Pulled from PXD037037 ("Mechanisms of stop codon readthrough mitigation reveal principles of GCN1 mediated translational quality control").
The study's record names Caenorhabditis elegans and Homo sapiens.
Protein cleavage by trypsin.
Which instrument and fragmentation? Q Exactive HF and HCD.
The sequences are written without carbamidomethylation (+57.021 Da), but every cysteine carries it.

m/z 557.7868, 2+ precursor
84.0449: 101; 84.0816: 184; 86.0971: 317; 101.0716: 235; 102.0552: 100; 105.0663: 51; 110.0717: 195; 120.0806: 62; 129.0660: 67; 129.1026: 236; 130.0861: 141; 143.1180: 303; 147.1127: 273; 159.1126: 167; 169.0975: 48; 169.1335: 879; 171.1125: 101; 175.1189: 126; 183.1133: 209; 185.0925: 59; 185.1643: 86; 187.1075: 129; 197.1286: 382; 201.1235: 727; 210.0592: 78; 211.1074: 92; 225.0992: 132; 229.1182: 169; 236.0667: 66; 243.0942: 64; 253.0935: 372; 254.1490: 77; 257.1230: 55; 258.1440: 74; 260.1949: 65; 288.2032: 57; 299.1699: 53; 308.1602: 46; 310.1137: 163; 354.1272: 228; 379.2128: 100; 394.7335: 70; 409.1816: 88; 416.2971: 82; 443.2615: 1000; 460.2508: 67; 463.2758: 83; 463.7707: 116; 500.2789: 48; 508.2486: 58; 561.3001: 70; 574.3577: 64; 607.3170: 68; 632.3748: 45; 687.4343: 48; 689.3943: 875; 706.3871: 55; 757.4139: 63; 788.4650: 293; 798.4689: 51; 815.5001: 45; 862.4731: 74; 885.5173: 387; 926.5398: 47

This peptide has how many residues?
The peptide has 11 residues.

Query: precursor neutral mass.
Take the m/z, subtract 1.00728, multiply what remains by 2, and you get 1113.559 Da.

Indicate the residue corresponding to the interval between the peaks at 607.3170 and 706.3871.
With a residue mass of 99.0684, valine (V) matches the gap of 99.0701.

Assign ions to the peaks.
y1 at 147.1127, y5 at 460.2508, y6 at 607.3170, y7 at 706.3871, y9 at 862.4731, b2 at 253.0935, b3 at 310.1137, b4 at 409.1816, b5 at 508.2486, y1-H2O at 129.1026, y1-NH3 at 130.0861, y2-NH3 at 258.1440, a2 at 225.0992, immonium Q-NH3 at 84.0449, immonium K-NH3 at 84.0816, immonium Q at 101.0716, immonium H at 110.0717, immonium F at 120.0806

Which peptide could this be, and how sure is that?
1. DHGVVFGGAQK, probability 99%

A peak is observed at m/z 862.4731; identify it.
Peak m/z 862.4731 -> y9: the last 9 residues (GVVFGGAQK), charge 1+.

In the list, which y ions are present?
y1, y5, y6, y7 and y9.